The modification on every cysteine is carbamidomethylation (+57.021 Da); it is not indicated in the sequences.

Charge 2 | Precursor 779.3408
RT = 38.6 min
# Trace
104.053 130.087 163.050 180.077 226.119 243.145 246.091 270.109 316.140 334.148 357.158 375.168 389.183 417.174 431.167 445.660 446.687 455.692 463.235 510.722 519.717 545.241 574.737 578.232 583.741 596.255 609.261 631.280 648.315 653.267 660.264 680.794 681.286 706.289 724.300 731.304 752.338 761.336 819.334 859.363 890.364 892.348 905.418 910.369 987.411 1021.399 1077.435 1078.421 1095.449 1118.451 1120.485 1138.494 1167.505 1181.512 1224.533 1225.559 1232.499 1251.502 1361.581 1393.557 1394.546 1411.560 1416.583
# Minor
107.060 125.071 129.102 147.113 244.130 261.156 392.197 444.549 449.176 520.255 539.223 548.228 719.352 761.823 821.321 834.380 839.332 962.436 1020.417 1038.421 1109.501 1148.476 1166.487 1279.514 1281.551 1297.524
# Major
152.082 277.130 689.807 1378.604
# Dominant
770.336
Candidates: {"[+42.0106]-HPGDFGADAQGAMNK": "99%"}
Mods: acetylation on the N-terminus | Calculated monoisotopic mass: 1556.6678 Da | Intensity explained: 86% | Protein: Myoglobin (MB, P02144) | Residues: 120-134 | Protein's organism: Homo sapiens | Precursor neutral mass: 1556.667 Da
Interpreted peaks:
770.336 → precursor-H2O++
689.807 → y14++
152.082 → a1
277.130 → b2
1378.604 → y14
1281.551 → y13
261.156 → y2
129.102 → y1-H2O
548.228 → b11++
719.352 → y7
392.197 → y3
520.255 → y5
1148.476 → b12-H2O
1166.487 → b12
1109.501 → y11
539.223 → b11-H2O++
962.436 → y10
839.332 → b8
1279.514 → b13-H2O
1297.524 → b13
821.321 → b8-H2O
1020.417 → b10-H2O
244.130 → y2-NH3
1038.421 → b10
449.176 → b4
147.113 → y1
834.380 → y8
910.369 → b9
270.109 → internal PGD
104.053 → M immonium
905.418 → y9
648.315 → y6
1095.449 → b11
463.235 → y4
1077.435 → b11-H2O
1224.533 → y12
455.692 → b9++
519.717 → b10++
724.300 → b7
431.167 → b4-H2O
1411.560 → b14
583.741 → b12++
316.140 → b3-H2O
1394.546 → b14-NH3
631.280 → y6-NH3
1361.581 → y14-NH3
1393.557 → b14-H2O
1138.494 → a12
180.077 → b1
130.087 → y1-NH3
375.168 → y3-NH3
243.145 → y2-H2O
706.289 → b14++
334.148 → b3
446.687 → b9-H2O++
574.737 → b12-H2O++
1021.399 → b10-NH3
578.232 → b5-H2O
653.267 → b6
417.174 → internal PGDF
246.091 → internal MN
1078.421 → b11-NH3

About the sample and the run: The sample comes from Homo sapiens. Proteolytic enzyme: trypsin. Method used for fragmentation: HCD.